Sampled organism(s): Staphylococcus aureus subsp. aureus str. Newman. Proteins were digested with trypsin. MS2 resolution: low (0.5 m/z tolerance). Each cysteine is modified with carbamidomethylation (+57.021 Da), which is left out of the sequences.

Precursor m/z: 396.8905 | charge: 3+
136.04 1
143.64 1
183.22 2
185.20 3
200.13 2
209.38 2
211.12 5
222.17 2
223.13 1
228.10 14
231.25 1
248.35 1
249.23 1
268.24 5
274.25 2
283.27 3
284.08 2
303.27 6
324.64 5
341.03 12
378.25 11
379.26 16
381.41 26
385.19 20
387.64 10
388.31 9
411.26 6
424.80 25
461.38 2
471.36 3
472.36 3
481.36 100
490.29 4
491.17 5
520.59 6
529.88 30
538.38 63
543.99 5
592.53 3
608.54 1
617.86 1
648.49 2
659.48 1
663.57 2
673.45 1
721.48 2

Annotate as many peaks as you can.
200.13 = a2 | 228.10 = b2 | 303.27 = y2 | 324.64 = y5²⁺ | 341.03 = b3 | 381.41 = y6²⁺ | 411.26 = b4-NH3 | 424.80 = y7²⁺ | 472.36 = y8-H2O²⁺ | 481.36 = y8²⁺ | 538.38 = y9²⁺

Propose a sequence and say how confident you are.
{"LNLSLTEDKR": 0.99}